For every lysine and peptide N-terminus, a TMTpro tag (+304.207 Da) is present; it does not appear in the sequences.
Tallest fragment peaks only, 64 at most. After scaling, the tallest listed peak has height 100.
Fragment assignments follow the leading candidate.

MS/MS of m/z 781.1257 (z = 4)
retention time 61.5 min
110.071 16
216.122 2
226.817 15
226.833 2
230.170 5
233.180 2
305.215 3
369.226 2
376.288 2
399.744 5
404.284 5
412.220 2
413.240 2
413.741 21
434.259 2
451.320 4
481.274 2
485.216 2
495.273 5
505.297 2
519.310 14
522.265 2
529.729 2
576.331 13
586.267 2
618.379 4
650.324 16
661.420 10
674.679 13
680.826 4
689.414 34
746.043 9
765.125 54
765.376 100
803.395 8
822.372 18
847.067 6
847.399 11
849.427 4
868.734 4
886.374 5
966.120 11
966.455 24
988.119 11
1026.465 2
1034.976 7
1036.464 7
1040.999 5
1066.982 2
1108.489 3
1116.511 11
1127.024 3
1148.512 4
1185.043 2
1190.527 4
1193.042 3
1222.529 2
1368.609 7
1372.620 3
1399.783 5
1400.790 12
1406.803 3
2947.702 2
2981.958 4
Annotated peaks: y_3 (485.216), y_4 (586.267), y_7 (886.374), y_15 2+ (1066.982), y_16 2+ (1148.512), b_1 (404.284), b_2 (519.310), b_3 (576.331), b_4 (689.414), b_5 2+ (413.741), b_6 2+ (495.273), b_9 2+ (680.826), b_12 3+ (674.679), b_14 3+ (746.043), b_16 3+ (803.395), y_4-CH4SO (522.265), y_5-CH4SO (650.324), y_7-CH4SO (822.372), y_9-CH4SO (1036.464), y_15-CH4SO 2+ (1034.976), y_16-CH4SO 2+ (1116.511), a_1 (376.288), a_4 (661.420), prec-CH4SO 4+ (765.125), imm H (110.071), whole tag (305.215), prec-CH4SO 4+ isotope (765.376)
Best match: VDGLHYFSDNKDVDGDQTYM[+15.9949]R + a sodium ion in place of a proton (+21.982 Da) (site open) (prob. 0.90)
Neutral mass: 3120.474 Da

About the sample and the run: Digestion protease: trypsin. Instrument = Orbitrap Fusion Lumos.